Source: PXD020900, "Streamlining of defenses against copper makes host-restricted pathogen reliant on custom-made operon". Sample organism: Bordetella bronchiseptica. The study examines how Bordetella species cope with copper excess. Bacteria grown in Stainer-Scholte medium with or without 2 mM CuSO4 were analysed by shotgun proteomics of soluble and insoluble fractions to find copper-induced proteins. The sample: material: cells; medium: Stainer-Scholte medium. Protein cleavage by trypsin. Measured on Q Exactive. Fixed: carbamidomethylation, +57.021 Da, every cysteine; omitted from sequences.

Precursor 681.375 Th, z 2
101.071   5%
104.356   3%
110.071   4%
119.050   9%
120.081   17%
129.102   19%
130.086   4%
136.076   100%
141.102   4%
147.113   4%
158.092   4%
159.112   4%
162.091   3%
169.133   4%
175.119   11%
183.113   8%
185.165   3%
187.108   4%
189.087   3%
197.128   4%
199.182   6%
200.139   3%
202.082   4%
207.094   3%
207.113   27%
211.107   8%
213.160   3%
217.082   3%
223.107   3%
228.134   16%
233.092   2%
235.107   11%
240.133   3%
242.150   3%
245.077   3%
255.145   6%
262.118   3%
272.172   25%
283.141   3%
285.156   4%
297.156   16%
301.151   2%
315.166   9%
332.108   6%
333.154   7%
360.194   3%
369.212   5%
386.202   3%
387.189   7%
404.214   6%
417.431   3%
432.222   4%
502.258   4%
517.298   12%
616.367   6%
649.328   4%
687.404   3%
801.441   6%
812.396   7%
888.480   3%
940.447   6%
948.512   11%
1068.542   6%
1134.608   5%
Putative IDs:
1. LNSVFNAVLQEK (confidence 99%)
PTMs: none; Calculated mass: 1360.7351 Da; Intensity explained: 36%; Protein match: Tripartite tricarboxylate transporter family receptor (L490_4593, A0ABR4RK83); Organism: Bordetella bronchiseptica; Order taken from the database: L1-N2, Q10-E11
Assignments:
129.102 y1-H2O
120.081 imm F
228.134 b2
297.156 b3-H2O
517.298 y4
948.512 y8
315.166 b3
211.107 b2-NH3
387.189 y3-NH3
333.154 int FNA
404.214 y3
801.441 y7
616.367 y5
1134.608 y10
101.071 imm Q
432.222 int VFNA
130.086 y1-NH3
147.113 y1
285.156 int NAV
200.139 a2
687.404 y6
386.202 y3-H2O
283.141 int NSV-H2O
301.151 int NSV
Further peaks fit a co-eluting peptide: YAYSEDEIKQYFTEPR, charge 3, m/z 680.32; its peaks: y1 175.119, b2 235.107, y2 272.172, y4 502.258, y5 649.328, y6 812.396, y7 940.447, y8 1068.542